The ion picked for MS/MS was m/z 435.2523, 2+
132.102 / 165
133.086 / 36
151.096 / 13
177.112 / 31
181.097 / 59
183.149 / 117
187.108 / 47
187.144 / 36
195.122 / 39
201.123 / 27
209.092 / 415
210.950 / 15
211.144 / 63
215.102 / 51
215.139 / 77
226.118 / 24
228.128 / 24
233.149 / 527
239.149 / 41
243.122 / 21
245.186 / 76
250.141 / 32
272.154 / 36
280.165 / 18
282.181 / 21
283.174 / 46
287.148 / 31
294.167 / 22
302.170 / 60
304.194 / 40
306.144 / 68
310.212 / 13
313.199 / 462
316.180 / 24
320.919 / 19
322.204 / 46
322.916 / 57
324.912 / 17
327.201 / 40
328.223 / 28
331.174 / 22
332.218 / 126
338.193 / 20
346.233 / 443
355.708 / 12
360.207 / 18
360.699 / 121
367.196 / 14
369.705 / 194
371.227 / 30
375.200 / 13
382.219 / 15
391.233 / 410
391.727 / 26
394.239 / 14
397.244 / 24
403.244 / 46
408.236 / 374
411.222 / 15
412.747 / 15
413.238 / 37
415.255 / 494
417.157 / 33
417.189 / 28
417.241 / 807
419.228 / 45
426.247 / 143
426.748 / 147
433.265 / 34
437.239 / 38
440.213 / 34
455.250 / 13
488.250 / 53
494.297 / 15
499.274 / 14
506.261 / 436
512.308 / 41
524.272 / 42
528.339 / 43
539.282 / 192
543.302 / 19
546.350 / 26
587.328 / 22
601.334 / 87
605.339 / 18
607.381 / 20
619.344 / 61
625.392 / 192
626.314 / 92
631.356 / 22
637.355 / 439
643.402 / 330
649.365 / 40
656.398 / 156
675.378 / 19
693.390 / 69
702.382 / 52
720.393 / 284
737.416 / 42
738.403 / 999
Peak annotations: 132.102 = y1 +I, 233.149 = y2 +T, 346.233 = y3 +L, 433.265 = y4 +S, 546.350 = y5 +L, 643.402 = y6 +P, 437.239 = b4, 524.272 = b5 +S, 637.355 = b6 +L, 738.403 = b7 +T, 215.139 = y2-H2O, 328.223 = y3-H2O, 415.255 = y4-H2O, 528.339 = y5-H2O, 625.392 = y6-H2O, 209.092 = b2-H2O, 306.144 = b3-H2O, 419.228 = b4-H2O, 506.261 = b5-H2O, 619.344 = b6-H2O, 720.393 = b7-H2O, 426.247 = precursor-H2O^2, 183.149 = int(PL-CO), 201.123 = int(LS), 211.144 = int(PL), 302.170 = int(SLT), 512.308 = int(PLSLT), 426.748 = precursor-H2O^2 13C
ID: EPPLSLTI - firm, 99%
Mods: none
Formula: C40H68N8O13
Error: -0.6 ppm
Intensity explained: 54%
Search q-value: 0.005
Precursor neutral mass: 868.490 Da
Stretches of unproven order: E1-P2

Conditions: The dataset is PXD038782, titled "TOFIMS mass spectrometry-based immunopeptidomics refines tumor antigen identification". Species of origin: Homo sapiens. Sample details: extract: HLA ligand immunoaffinity purification; method: Orbitrap Fusion Lumos DDA. Note that the peptides were measured with no protease digestion. Tandem mass spectra were obtained by CID.